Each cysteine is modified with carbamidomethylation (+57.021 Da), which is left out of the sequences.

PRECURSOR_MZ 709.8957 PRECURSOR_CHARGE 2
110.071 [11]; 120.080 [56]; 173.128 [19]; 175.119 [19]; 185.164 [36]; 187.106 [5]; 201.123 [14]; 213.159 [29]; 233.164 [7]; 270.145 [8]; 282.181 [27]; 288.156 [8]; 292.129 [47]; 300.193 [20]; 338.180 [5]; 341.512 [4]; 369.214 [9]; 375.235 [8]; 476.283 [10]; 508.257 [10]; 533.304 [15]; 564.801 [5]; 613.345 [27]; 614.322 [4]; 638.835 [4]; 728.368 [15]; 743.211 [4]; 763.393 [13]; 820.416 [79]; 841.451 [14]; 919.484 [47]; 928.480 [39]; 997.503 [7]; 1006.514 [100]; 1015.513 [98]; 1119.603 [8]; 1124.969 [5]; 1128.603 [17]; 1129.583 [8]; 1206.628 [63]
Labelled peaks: y1 +R 175.119, y3 +VT 375.235, y4 +T 476.283, y5 +G 533.304, y7 +TE 763.393, y8 +G 820.416, y9 +V 919.484, y10 +S 1006.514, y11 +I 1119.603, y12 +S 1206.628, b2 +LV 213.159, b3 +S 300.193, b3-H2O 282.181, a2 185.164, internal-SI-CO 173.128, internal-VS 187.106, internal-SI 201.123, internal-SIS-H2O 270.145, internal-SIS 288.156
Suggested sequence: LVSISVGTEGTVTR 99%
Modifications: none
Formula: C60H107N17O22
Precursor mass error: -0.6 ppm
Share of listed intensity explained: 57%
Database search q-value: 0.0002
Precursor neutral mass: 1417.777 Da

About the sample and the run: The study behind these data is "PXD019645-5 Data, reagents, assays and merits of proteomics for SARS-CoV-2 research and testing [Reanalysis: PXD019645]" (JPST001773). Peptides were generated by digestion with trypsin. Which instrument? Orbitrap Fusion Lumos.